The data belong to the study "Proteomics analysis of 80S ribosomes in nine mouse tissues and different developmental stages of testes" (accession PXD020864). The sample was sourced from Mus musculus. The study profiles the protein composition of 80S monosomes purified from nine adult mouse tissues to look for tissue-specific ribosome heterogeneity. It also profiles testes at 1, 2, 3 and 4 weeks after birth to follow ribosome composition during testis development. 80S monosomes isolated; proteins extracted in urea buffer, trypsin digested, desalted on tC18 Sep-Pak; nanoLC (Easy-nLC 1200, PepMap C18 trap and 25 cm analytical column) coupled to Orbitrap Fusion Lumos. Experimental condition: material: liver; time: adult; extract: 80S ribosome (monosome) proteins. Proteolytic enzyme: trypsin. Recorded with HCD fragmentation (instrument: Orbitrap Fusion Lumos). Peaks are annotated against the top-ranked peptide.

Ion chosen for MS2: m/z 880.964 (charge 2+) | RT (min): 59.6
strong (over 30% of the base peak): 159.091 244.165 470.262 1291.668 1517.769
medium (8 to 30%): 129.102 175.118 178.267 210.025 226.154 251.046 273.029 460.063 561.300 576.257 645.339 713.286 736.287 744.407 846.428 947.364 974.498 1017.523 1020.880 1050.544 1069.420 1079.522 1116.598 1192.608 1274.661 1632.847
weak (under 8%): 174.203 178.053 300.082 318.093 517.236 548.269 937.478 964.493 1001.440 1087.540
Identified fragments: 244.165 [y2], 470.262 [y4], 1291.668 [b12], 1517.769 [b14], 1017.523 [y9], 1079.522 [b10], 744.407 [b7], 1116.598 [y10], 1192.608 [b11], 645.339 [b6], 226.154 [y2-H2O], 1274.661 [b12-NH3], 129.102 [y1-H2O], 1632.847 [y15], 964.493 [b9]
Proposed peptide: KGMNTLVGYDLVPEPK
How sure: 0.99
Alternatives: none in contention
Mods: none; Chemical formula: C79H129N19O24S; Calculated monoisotopic mass: 1759.9179 Da; Explained intensity: 56%; Bond coverage: 8 of 15; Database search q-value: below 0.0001; Protein: Cytochrome c oxidase subunit 5A, mitochondrial (Cox5a, P12787); Species: Mus musculus; Residues whose order the peaks leave open: G2-L6, G8-Y9, P13-E14, P15-K16